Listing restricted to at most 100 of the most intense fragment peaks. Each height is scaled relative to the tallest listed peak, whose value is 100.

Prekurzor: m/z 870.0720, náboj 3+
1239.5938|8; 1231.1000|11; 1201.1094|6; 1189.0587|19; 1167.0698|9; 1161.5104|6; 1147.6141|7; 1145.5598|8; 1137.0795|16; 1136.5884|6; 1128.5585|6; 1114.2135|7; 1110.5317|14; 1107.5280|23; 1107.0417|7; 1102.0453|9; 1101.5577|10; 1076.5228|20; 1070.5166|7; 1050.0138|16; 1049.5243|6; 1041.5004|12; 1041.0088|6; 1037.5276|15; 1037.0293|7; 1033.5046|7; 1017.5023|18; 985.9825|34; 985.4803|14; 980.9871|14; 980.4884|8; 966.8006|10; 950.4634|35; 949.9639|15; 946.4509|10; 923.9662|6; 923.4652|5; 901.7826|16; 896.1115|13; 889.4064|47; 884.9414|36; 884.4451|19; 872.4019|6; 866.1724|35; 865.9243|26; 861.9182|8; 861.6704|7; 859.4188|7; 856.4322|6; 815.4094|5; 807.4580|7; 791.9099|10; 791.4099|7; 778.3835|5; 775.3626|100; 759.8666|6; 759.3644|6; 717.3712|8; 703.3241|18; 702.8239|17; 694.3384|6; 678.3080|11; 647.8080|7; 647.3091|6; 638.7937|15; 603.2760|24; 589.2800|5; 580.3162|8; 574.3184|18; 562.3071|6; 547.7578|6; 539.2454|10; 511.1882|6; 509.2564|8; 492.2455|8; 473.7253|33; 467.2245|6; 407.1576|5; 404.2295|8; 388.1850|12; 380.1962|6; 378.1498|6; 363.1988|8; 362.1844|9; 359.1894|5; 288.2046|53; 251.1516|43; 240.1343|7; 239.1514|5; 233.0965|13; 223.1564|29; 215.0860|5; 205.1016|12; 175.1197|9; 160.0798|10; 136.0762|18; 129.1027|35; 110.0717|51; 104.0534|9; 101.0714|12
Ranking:
  MTYDQAMGEYGVDKPDTRFDLR (confidence 90%)
Bonds covered: 10 of 21
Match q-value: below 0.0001
Protein: Aspartate--tRNA(Asp/Asn) ligase (aspS, Q725Q7)
Precursor neutral mass: 2607.194 Da
Residues the ladder does not order: M1-T2, Y3-D4, G8-E9, Y10-D13, K14-D16, T17-D20
Peak labels: 175.1197 [y1] | 288.2046 [y2] | 807.4580 [y6] | 404.2295 [y6^2+] | 574.3184 [y9^2+] | 791.4099 [y13^2+] | 884.4451 [y15^2+] | 949.9639 [y16^2+] | 985.4803 [y17^2+] | 233.0965 [b2] | 511.1882 [b4] | 215.0860 [b2-18] | 378.1498 [b3-18] | 205.1016 [a2] | 101.0714 [Imm-Q] | 104.0534 [Imm-M] | 136.0762 [Imm-Y] | 791.9099 [y13^2+ M+1] | 884.9414 [y15^2+ M+1]
Probable second peptide in the scan: HLESLHNDMQAQLNKMQAELQKNPGEETSR (4+), giving 251.1516 [b2] | 363.1988 [y3] | 380.1962 [b3] | 467.2245 [b4] | 492.2455 [y4] | 580.3162 [b5] | 678.3080 [y6] | 717.3712 [b6] | 775.3626 [y7] | 889.4064 [y8] | 1017.5023 [y9] | 1145.5598 [y10]

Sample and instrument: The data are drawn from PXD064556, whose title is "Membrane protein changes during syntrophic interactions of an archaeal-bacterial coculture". The study's record names Nitratidesulfovibrio vulgaris str. Hildenborough and Methanococcus maripaludis S2. Recorded for this sample: material: whole cells; medium: CCMA medium, anaerobic, 37 °C; time: stationary phase. Proteins were subjected to digestion with trypsin. The peptide ions were fragmented by HCD; the mass spectrometer was Orbitrap Exploris 480.